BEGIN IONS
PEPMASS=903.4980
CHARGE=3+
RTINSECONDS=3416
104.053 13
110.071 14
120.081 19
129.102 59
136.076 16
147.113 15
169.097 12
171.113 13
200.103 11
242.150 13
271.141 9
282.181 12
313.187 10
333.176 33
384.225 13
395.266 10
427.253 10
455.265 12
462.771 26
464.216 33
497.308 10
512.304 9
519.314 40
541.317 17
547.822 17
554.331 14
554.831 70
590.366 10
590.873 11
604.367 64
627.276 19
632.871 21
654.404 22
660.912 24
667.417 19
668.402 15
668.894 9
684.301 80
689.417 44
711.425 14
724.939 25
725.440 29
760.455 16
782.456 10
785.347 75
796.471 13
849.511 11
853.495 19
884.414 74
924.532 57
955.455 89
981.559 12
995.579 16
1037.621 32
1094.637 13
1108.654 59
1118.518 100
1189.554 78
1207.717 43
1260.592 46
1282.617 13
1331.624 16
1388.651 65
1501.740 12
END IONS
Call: KMPAIIAGAAIAVLGAAAYAVTGYMGEK
Confidence: 0.90
Formula: C123H202N30O34S2; Calculated monoisotopic mass: 2707.4441 Da; Precursor error: +10.4 ppm; Intensity explained: 84%; Cleavages seen: 22 of 27; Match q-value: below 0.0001; Organism: Akkermansia muciniphila
Ion assignments: 104.053 is Imm-M, 129.102 is y1-H2O, 136.076 is Imm-Y, 147.113 is y1, 169.097 is int(PA), 171.113 is int(AV), 200.103 is int(AGA), 242.150 is int(IAG), 271.141 is int(AGAA), 282.181 is int(PAI), 313.187 is int(IAGA), 333.176 is y3, 395.266 is int(PAII), 427.253 is b9^2, 462.771 is b10^2, 464.216 is y4, 519.314 is b11^2, 541.317 is b5, 554.831 is b12^2, 604.367 is b13^2, 627.276 is y5, 654.404 is b6, 660.912 is b14^2, 684.301 is y6, 689.417 is b15^2, 724.939 is b16^2, 725.440 is b7, 760.455 is b17^2, 782.456 is b8, 785.347 is y7, 853.495 is b9, 884.414 is y8, 924.532 is b10, 955.455 is y9, 1037.621 is b11, 1108.654 is b12, 1118.518 is y10, 1189.554 is y11, 1207.717 is b13, 1260.592 is y12, 1331.624 is y13, 1388.651 is y14, 1501.740 is y15

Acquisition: The sample was prepared from Akkermansia muciniphila ATCC BAA-835. The sample: strain: MucT (ATCC BAA-835); material: cells; medium: basal medium; treatment: vehicle control; time: 21 h. For digestion, trypsin was used. MS2 spectra: HCD, acquired on Orbitrap Exploris 480.